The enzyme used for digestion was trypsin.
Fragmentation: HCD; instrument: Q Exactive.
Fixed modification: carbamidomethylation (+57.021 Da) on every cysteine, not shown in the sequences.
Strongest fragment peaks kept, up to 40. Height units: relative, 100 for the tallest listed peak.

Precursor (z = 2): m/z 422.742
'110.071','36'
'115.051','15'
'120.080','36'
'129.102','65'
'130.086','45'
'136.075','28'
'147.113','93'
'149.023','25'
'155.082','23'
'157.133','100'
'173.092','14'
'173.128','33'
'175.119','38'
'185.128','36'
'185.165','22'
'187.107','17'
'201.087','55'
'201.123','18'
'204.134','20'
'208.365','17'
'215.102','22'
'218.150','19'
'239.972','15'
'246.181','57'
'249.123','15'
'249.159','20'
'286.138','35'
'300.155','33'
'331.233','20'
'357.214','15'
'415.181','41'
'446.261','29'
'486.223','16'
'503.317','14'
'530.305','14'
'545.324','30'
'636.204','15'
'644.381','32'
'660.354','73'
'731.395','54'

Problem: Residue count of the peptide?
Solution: The peptide has 8 residues.

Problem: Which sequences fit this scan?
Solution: LADVAEVK - confident

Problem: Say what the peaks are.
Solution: 129.102 y1-H2O+, 130.086 y1-NH3+, 147.113 y1+, 157.133 a2+, 173.092 int. AE-CO, 185.128 b2+, 187.107 int. DV-CO, 201.087 int. AE, 215.102 int. DV, 246.181 y2+, 286.138 int. ADV, 300.155 b3+, 357.214 y3-H2O+, 415.181 int. DVAE, 446.261 y4+, 545.324 y5+, 660.354 y6+, 731.395 y7+